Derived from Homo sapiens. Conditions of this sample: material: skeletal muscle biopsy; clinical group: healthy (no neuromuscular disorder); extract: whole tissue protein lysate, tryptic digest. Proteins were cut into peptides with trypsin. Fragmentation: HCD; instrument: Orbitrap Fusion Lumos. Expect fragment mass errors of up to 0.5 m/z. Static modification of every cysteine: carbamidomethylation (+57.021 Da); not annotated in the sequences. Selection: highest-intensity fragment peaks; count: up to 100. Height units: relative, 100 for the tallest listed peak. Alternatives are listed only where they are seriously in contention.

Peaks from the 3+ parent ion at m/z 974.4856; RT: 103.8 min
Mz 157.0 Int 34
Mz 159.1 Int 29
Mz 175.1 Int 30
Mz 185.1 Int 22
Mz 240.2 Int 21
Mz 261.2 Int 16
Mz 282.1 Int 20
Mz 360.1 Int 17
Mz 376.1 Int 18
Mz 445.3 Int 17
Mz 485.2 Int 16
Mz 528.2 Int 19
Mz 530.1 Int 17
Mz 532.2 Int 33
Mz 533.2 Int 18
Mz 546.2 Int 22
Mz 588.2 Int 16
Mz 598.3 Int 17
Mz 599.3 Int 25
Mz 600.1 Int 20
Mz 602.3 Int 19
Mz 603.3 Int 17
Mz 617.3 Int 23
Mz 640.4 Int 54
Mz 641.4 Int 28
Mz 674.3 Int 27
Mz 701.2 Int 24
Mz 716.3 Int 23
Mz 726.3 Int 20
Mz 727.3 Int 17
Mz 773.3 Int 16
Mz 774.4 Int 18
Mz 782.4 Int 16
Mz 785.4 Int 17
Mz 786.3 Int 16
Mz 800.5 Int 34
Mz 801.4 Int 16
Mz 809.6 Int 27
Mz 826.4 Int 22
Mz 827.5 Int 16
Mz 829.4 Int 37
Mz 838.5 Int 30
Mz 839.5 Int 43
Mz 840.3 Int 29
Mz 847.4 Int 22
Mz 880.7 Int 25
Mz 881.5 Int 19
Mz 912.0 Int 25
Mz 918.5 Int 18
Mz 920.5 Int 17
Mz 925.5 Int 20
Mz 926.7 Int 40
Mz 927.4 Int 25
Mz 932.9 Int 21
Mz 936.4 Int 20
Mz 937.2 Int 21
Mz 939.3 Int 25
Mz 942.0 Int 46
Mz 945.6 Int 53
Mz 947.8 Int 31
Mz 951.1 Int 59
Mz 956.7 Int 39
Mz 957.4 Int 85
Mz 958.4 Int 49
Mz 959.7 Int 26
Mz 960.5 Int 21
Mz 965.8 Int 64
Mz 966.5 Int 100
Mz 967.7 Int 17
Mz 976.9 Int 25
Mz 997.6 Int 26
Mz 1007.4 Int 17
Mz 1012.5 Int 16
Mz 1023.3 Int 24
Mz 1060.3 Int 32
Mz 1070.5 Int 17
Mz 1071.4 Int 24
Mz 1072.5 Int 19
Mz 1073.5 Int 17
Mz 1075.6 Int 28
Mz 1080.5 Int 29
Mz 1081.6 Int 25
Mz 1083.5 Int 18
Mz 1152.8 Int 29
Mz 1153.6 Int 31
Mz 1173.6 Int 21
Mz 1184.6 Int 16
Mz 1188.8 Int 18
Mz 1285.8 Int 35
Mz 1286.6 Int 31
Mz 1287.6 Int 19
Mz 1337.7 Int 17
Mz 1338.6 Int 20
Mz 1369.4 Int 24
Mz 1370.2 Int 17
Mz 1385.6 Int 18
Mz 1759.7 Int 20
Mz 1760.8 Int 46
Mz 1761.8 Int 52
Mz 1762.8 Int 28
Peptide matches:
1. SPPYTAFLGNLPYDVTEESIKEFFR at M+1 (50%)
2. SPPYTAFLGN(+0.98)LPYDVTEESIKEFFR (15%)
Measured neutral mass: 2920.435 Da (M+1 peak)
Interpreted peaks, taking the likeliest candidate: y24(3+) at 945.6 | y6 at 839.5 | y7 at 926.7 | y10 at 1285.8 | a2 or y1-H2O at 157.0 | y1 at 175.1 | y6 13C at 840.3 | y19(2+) at 1152.8 | b15-H2O(2+) at 809.6 | b6-H2O at 599.3 | y14(2+) or y22(3+) at 880.7 | b6 at 617.3 | b2 at 185.1 | b5 at 546.2 | y21(3+) at 826.4 | y15(2+) at 937.2 | y14 at 1759.7 | b3 at 282.1 | y5 at 726.3 | b4 at 445.3 | y4 at 598.3 | y9 at 1184.6